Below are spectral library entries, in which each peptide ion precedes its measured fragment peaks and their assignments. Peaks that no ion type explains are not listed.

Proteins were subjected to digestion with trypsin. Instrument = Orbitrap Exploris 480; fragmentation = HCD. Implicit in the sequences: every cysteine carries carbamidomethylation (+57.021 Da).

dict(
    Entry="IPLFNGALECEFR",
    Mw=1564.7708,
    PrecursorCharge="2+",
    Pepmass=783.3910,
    x=[120.0806, 133.0429, 157.1333, 175.1184, 183.1490, 185.1291, 211.1436, 243.1342, 314.1712, 322.1872, 324.2290, 358.2134, 611.2570, 718.3426, 726.8487, 740.3019, 826.4821, 853.3851, 924.4217, 981.4443, 1095.4867, 1242.5543, 1355.6395, 1452.7013],
    abundance=[298, 424, 183, 227, 697, 163, 950, 104, 136, 177, 269, 199, 183, 214, 999, 204, 128, 304, 188, 561, 719, 896, 456, 155],
    ann=["imm(F)", "imm(C(cam))", "internal AL-CO", "y1", "a2", "internal AL", "b2", "internal LE", "internal ALE", "y2", "b3", "internal PLF", "y4", "y12-NH3++", "y12++", "y5", "b8", "y6", "y7", "y8", "y9", "y10", "y11", "y12"]
)
Certainty: near certain